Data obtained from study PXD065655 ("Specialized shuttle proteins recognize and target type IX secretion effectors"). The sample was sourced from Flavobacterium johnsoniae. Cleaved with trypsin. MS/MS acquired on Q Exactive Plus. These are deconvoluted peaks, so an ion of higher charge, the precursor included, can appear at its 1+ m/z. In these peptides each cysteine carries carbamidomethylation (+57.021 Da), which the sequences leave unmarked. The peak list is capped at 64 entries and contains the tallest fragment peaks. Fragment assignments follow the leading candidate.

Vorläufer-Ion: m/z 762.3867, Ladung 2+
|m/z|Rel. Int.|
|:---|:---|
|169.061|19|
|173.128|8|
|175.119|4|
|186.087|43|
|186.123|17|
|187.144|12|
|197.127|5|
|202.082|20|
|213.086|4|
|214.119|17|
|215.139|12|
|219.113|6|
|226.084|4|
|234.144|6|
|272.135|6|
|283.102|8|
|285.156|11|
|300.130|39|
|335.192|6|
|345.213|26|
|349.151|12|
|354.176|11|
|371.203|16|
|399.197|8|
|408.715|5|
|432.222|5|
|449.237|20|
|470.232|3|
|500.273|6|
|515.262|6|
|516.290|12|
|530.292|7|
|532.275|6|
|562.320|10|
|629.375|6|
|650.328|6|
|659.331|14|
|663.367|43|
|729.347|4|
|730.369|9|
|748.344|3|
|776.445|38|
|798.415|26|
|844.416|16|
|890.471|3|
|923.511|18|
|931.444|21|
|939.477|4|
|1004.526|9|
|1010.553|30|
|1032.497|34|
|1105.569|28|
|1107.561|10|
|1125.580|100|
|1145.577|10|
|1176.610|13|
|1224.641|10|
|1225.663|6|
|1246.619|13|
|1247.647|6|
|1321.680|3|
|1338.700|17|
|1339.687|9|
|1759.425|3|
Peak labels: 234.144 = y2 +SK; 335.192 = y3 +T; 449.237 = y4 +N; 562.320 = y5 +L; 663.367 = y6 +T; 776.445 = y7 +I; 923.511 = y8 +F; 1010.553 = y9 +S; 1125.580 = y10 +D; 1224.641 = y11 +V; 1338.700 = y12 +N; 186.087 = b2 +GQ; 300.130 = b3 +N; 399.197 = b4 +V; 1107.561 = y10-H2O; 1321.680 = y12-NH3; 169.061 = b2-NH3; 283.102 = b3-NH3; 272.135 = a3; 371.203 = a4; 186.123 = internal NV-CO; 187.144 = internal IT-CO; 197.127 = internal IT-H2O; 214.119 = internal NV; 215.139 = internal IT
Ranked matches:
* GQNVDSFITLNTSK	0.99
Modifications: none | Formula: C65H106N18O24 | Theoretical neutral mass: 1522.7627 Da | Bond coverage: 11 of 13 | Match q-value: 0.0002 | Measured neutral mass: 1522.759 Da | Order taken from the database: G1-Q2, S13-K14